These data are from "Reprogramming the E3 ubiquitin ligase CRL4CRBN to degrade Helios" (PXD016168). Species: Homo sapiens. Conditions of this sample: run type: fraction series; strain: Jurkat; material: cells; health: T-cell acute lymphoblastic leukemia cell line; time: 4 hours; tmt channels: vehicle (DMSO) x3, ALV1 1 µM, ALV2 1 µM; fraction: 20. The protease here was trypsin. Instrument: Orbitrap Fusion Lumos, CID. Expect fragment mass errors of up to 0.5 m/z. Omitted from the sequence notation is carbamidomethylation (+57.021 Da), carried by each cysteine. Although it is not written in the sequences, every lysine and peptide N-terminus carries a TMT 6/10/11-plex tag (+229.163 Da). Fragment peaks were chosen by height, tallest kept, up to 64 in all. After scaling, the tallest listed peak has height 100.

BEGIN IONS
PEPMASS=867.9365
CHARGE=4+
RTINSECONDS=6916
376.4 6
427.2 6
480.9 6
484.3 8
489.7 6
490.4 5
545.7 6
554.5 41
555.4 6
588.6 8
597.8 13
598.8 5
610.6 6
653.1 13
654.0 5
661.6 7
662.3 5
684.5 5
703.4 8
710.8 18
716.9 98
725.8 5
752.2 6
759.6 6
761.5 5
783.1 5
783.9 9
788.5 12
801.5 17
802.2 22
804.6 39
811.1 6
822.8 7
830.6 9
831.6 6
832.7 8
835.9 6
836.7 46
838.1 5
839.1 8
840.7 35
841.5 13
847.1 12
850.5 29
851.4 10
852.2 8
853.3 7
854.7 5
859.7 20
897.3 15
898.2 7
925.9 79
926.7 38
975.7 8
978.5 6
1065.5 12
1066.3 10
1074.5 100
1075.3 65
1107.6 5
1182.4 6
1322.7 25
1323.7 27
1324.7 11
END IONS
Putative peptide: EAGTDM(ox)QESQPTVGLDDETPQLLGPTHK (prob. 99%)
Formula: C141[13C]8H240N36[15N]2O54S
Calculated monoisotopic mass: 3467.7132 Da
Error: +1.1 ppm
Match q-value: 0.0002
Protein match: Transcription termination factor 1 (TTF1, Q15361)
Position in protein: 245-272
Protein's organism: Homo sapiens
Fragment matches: y1 at 376.4, b8^2 at 554.5, b9^2 at 597.8, y9^2 at 610.6, b5 at 703.4, y18^3 at 716.9, y20^3 at 788.5, b14^2 at 839.1, y13^2 at 840.7, b6 at 850.5, b6 iso1 at 851.4, y14^2 at 897.3, y15^2 at 925.9, b7 at 978.5, y18^2 at 1074.5, b18^2 at 1075.3, b8 at 1107.6, b10 at 1322.7